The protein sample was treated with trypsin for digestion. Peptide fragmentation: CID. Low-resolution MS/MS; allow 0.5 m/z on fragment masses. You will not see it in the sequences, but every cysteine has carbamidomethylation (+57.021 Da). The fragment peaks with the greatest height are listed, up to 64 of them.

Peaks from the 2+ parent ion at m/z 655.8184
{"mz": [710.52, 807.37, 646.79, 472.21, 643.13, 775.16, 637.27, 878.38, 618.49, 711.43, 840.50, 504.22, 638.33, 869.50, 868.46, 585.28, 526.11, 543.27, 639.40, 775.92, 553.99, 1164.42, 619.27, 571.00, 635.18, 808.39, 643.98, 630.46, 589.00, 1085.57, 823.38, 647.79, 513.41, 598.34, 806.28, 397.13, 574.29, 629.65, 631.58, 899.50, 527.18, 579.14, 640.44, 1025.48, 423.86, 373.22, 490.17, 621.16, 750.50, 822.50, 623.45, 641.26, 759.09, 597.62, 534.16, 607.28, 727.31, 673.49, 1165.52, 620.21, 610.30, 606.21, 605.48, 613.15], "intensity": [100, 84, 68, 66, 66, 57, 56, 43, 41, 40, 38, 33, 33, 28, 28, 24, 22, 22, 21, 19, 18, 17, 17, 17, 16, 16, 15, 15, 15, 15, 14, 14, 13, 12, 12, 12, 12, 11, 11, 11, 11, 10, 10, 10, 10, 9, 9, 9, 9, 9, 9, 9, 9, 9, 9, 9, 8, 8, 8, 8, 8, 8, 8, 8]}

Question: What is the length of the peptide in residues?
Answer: Residues: 12.

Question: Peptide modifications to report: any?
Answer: Yes, modified as follows: oxidation on M8.

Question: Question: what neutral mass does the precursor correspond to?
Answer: 1309.622 Da, from (m/z − 1.00728) × 2.

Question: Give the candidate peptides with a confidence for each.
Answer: GLDFAGLM[Oxidation]DDIK (99%)

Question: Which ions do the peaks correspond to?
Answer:
m/z 472.21: y4-H2O+
m/z 490.17: y4+
m/z 504.22: b5+
m/z 513.41: y9++
m/z 543.27: b6-H2O+
m/z 637.27: y5+
m/z 646.79: prec-H2O++
m/z 807.37: y7+
m/z 808.39: y7+ 13C
m/z 878.38: y8+
m/z 1025.48: y9+
m/z 1164.42: b11+
m/z 1165.52: b11+ 13C

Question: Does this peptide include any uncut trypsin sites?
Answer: No missed cleavages.